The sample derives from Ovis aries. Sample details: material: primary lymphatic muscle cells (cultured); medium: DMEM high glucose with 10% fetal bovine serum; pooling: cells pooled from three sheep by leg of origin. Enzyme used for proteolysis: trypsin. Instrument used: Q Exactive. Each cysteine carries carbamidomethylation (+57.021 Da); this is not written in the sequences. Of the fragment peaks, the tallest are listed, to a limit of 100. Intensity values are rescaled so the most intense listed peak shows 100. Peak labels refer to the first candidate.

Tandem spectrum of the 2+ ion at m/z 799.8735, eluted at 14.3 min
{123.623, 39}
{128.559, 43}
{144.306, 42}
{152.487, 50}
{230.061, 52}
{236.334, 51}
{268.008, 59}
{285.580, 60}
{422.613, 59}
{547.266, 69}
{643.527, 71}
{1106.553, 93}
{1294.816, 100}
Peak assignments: 1106.553 = b9
Rank 1: EFMNLRPFACDAK - 0.60
Precursor neutral mass: 1597.732 Da